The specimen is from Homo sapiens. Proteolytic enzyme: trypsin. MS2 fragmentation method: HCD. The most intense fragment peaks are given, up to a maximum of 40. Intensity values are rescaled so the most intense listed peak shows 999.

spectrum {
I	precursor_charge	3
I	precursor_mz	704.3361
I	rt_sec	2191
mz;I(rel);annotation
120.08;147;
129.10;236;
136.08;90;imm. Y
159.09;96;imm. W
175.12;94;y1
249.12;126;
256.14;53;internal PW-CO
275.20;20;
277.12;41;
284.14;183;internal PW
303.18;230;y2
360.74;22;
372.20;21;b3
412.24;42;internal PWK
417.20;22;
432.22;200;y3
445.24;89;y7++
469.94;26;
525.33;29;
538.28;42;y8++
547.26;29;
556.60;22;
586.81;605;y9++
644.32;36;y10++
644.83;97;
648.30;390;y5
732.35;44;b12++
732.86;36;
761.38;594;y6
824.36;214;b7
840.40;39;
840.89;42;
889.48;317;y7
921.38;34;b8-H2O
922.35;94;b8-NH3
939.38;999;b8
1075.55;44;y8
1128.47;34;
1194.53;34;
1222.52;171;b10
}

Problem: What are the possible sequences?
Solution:
#1 RQSSSYDDPWKITDEQR, probability 99%

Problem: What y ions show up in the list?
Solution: y1, y2, y3, y5, y6, y7, y8, y9 and y10.

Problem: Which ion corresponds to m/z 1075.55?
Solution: The peak at m/z 1075.55 is assigned to y8, which represents the last 8 residues (WKITDEQR), charge 1+.